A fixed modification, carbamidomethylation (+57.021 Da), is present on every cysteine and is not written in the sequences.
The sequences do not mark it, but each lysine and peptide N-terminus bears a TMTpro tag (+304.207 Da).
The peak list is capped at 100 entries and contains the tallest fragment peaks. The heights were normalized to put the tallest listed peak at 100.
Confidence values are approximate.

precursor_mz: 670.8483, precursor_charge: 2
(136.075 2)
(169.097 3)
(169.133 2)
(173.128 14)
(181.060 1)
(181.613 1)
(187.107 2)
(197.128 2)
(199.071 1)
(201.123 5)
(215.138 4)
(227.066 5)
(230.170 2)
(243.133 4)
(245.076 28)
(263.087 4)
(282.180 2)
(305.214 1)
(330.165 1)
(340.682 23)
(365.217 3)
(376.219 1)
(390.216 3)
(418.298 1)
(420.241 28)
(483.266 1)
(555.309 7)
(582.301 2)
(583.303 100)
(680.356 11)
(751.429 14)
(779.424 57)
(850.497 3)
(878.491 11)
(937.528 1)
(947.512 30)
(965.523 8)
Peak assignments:
ion	m/z
y2	263.09
b1	420.24
b2	583.30
b3	680.36
b4	779.42
b5	878.49
b6	965.52
y2-H2O	245.08
b6-H2O	947.51
a2	555.31
a4	751.43
a5	850.50
a6	937.53
internal VS-H2O	169.10
internal PV-CO	169.13
internal SI-CO	173.13
internal VS	187.11
internal PV	197.13
internal SI	201.12
internal IE-CO	215.14
internal IE	243.13
internal SIE	330.17
imm(Y)	136.08
tag ion	305.21
Candidates, best first:
1. DYPVVSIED, probability 0.99
Modified residues: only the fixed ones | Chemical formula: C54[13C]7H94N10[15N]2O21 | Calculated mass: 1339.6832 Da | Precursor mass error: -0.9 ppm | Backbone bonds with an ion: 7 of 8 | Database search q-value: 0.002 | Precursor neutral mass: 1339.682 Da | Termini: one end was not made by the enzyme | Order taken from the database: E8-D9

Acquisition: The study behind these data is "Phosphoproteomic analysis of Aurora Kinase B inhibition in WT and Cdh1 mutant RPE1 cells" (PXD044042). Sample source (organism): Homo sapiens. Sample details: strain: RPE1; material: cells; tmt mix: wild type and Cdh1 mutant, barasertib and untreated. For digestion, trypsin was used. These are HCD spectra acquired on Orbitrap Eclipse.